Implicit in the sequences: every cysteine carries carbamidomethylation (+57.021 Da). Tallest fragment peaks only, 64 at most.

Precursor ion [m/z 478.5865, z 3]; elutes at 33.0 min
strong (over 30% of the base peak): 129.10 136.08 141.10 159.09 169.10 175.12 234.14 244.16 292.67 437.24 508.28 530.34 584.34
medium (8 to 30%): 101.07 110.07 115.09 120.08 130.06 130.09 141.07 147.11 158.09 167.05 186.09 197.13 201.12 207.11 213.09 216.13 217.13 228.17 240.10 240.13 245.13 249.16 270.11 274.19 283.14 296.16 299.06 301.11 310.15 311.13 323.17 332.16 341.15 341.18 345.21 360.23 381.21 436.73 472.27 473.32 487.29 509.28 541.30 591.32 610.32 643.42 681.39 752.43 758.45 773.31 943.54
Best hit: QGAAYGGADIGLGKR
Estimated confidence: firm, 99%
Runners-up: none found
PTMs: none
Error: -3.2 ppm
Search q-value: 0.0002
Source protein: Arginine--tRNA ligase (argS, A0A0K2GGE3)
Residues: 115-129
Residues the ladder does not order: Q1-G2, A3-Y5, G6-A8, G13-K14
Fragment assignments: a1 (101.07), immonium Y (136.08), a2 (158.09), y1 (175.12), b2 (186.09), b3-NH3 (240.10), internal-GGAD (301.11), b4-H2O (310.15), b4-NH3 (311.13), y3 (360.23), y10 2+ (472.27), y4 (473.32), y5 (530.34), y6 (643.42), y7 (758.45), b9-H2O (773.31), y10 (943.54)
Probable second peptide in the scan: VKIPDGAPAPAATPK (3+, m/z 478.27): y1 (147.11), b2 (228.17), y2 (244.16), y3 (345.21), y5 (487.29), y6 (584.34), b7 (681.39), y8 (752.43)

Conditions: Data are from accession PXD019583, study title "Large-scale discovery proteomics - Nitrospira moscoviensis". The sample comes from Nitrospira moscoviensis. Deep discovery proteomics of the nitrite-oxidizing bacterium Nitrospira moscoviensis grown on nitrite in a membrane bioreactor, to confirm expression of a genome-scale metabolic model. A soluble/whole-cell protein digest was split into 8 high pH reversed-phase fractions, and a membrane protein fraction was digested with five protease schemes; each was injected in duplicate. Recorded for this sample: run type: fraction series; strain: M-1; genome: NZ_CP011801.1; material: cells; medium: NOB mineral salts medium with nitrite; setting: membrane bioreactor, steady state; extract: soluble protein fraction, high pH reversed-phase fractionated; fraction: high pH fraction 3. For digestion, trypsin was used. Tandem mass spectra were obtained on Q Exactive.